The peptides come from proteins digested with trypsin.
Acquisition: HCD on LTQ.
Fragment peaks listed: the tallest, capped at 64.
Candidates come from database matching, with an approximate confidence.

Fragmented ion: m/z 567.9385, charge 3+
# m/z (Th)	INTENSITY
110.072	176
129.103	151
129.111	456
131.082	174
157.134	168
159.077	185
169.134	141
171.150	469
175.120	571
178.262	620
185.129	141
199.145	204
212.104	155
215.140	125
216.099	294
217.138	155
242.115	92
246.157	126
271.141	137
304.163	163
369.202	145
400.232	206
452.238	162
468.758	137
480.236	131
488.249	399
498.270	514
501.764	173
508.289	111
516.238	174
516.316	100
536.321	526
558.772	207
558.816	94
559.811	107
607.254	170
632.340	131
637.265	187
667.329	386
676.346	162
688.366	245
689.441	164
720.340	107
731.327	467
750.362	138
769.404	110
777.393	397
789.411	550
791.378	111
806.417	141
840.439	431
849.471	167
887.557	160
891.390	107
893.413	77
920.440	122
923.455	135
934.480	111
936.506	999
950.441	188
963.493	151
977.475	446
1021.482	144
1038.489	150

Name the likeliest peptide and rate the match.
GVTHLFNAMSQM[Oxidation]GHR (prob. 0.99)

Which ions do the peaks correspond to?
175.120 y1 +R
369.202 y3 +GH
516.238 y4 +M[Oxidation]
731.327 y6 +SQ
508.289 b5
769.404 b7 +FN
840.439 b8 +A
452.238 y4-64
667.329 y6-64
129.103 a2
110.072 H immonium

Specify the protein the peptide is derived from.
N-acetylglucosamine-6-phosphate deacetylase protein (nagA, Q2K305), residues 212 to 226.

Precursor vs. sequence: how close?
The m/z should be 567.9365 in theory, so the error is +3.6 ppm.

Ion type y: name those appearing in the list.
y1, y3, y4 and y6.

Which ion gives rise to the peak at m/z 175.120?
m/z 175.120: y1, the last residue (R), charge 1+.